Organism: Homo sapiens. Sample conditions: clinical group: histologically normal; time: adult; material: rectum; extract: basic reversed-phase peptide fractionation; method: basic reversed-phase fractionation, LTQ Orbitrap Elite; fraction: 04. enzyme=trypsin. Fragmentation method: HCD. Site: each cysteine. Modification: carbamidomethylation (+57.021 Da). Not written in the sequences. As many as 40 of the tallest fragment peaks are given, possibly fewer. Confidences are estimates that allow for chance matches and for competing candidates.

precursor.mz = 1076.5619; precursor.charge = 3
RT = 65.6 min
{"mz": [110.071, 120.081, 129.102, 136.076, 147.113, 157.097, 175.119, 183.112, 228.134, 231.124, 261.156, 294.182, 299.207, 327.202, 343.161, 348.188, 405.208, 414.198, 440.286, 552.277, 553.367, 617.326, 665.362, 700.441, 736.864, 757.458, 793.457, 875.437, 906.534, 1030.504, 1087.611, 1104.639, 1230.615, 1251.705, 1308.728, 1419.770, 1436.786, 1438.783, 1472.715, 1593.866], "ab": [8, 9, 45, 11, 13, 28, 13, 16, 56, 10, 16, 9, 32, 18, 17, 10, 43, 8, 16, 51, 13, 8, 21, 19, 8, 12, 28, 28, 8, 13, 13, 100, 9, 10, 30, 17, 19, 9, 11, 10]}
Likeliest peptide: VGAVDADKHHSLGGQYGVQGFPTIKIFGSNK
Conf.: 99%
Next best: -
Precursor mass error: +3.6 ppm
Intensity explained: 89%
Backbone bonds with an ion: 18 of 30
Protein's organism: Homo sapiens
Neutral mass: 3226.664 Da
Order not shown by the fragments: V1-G2, D5-H10, S11-L12, G13-Q15, Y16-V18, P22-T23
Labelled peaks:
imm. H	110.07
imm. F	120.08
a2	129.10
imm. Y	136.08
y1	147.11
b2	157.10
b3	228.13
y2	261.16
a4	299.21
b4	327.20
int(GAVD)	343.16
y3	348.19
y4	405.21
int(PTIK)	440.29
y5	552.28
int(PTIKI)	553.37
y6	665.36
int(PTIKIF)	700.44
b15^2	736.86
y7	793.46
b9-18	875.44
y8	906.53
b10	1030.50
y10-17	1087.61
y10	1104.64
b12	1230.62
y11	1251.71
y12	1308.73
y13-17	1419.77
y13	1436.79
b15	1472.72